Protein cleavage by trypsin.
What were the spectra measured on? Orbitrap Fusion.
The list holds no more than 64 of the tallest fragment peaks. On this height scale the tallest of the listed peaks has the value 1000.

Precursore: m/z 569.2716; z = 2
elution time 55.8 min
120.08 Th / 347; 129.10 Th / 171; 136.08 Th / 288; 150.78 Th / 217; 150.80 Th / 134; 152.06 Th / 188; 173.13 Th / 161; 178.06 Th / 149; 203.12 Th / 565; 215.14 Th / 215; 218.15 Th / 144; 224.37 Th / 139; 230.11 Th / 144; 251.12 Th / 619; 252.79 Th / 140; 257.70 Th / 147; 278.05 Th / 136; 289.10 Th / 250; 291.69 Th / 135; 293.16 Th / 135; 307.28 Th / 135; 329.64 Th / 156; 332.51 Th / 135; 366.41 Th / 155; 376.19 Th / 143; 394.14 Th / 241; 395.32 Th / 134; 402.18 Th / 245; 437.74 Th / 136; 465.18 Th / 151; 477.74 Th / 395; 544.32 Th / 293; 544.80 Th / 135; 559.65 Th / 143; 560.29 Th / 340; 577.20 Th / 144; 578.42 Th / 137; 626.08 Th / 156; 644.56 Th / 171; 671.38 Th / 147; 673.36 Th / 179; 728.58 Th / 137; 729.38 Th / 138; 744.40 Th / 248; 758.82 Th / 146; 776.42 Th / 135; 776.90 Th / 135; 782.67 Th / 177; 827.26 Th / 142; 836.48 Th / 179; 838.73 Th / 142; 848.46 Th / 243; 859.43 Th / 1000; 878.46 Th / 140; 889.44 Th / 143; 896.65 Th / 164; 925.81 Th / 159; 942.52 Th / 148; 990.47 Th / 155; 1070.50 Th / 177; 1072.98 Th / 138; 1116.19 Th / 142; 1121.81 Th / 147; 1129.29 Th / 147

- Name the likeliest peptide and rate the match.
  FMDAELQQR
Match probability: 0.99

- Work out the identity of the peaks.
  y4 (544.32), y5 (673.36), y6 (744.40), y7 (859.43), y8 (990.47), b3 (394.14), b4 (465.18), a2 (251.12), F immonium (120.08)

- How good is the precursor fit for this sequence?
  Calculated m/z: 569.2715; error: +0.2 ppm.

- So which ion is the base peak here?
  The m/z 859.43 peak is y7, meaning the last 7 residues (DAELQQR), charge 1+.